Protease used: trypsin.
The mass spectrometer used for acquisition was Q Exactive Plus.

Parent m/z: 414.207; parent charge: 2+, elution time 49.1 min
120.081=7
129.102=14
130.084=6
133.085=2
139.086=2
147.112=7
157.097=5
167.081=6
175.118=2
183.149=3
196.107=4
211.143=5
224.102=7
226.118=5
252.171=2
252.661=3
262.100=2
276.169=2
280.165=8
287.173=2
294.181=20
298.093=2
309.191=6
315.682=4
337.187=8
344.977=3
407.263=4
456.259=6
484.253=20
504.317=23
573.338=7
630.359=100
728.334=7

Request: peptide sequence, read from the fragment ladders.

Precursor m/z 414.207, charge 2+, neutral mass 826.399 Da.

With water plus a proton (19.018) as the starting point, the y ladder from the C-terminus reads:
y1 147.112: +128.094 = K
y2 294.181: +147.069 = F
y3 407.263: +113.082 = L/I
y4 504.317: +97.054 = P
y(n) 728.334: +224.017 = residues not identified by this step
From: last y ion; to: whole peptide (MH+); difference: 99.07 = V

Sequence with mass gaps: V<gap 224.017>PLFK. I and L are not distinguished.

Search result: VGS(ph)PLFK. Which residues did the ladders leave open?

GS(ph) accounts for the 224.017 gap (calc. 224.020).
Total: 826.399 Da calculated, 826.399 Da from the precursor.

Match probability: 0.99
Peak identities: {"y1": 147.112, "y2": 294.181, "y3": 407.263, "y4": 504.317, "y4 2+": 252.661, "y6": 728.334, "b2": 157.097, "y1-NH3": 130.084, "y2-H2O": 276.169, "y5-H3PO4": 573.338, "y5-H3PO4 2+": 287.173, "y6-H3PO4": 630.359, "y6-H3PO4 2+": 315.682, "b2-H2O": 139.086, "b3-H3PO4": 226.118, "a2": 129.102, "int(PL-CO)": 183.149, "int(PL)": 211.143, "immonium F": 120.081}